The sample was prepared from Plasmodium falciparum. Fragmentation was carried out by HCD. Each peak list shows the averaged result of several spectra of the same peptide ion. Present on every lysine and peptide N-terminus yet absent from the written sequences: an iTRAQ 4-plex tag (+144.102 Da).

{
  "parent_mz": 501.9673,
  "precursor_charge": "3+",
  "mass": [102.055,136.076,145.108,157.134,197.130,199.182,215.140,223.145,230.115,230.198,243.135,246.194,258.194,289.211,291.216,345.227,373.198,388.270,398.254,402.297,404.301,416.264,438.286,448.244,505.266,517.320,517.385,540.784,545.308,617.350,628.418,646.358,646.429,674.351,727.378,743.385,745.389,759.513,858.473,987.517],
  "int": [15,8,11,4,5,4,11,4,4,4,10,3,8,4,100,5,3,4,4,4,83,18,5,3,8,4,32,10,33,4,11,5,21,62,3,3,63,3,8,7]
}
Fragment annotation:
291.216 y1
404.301 y2
745.389 b6
674.351 b5
545.308 b4
517.385 y3
646.429 y4
416.264 b3
102.055 imm E
145.108 intact tag
215.140 internal LE-CO
628.418 y4-H2O
243.135 internal LE
258.194 b1
858.473 b7
987.517 b8
345.227 b2
646.358 a5
517.320 a4
230.198 a1
388.270 a3
398.254 b3-H2O
727.378 b6-H2O
759.513 y5
Candidates:
#1 LSAEEALEILK, near certain, 99%
PTMs: only the fixed ones
Formula: C62[13C]6H118N14[15N]2O21
Monoisotopic mass: 1502.8799 Da
Backbone bonds with an ion: 10 of 10
Order taken from the database: none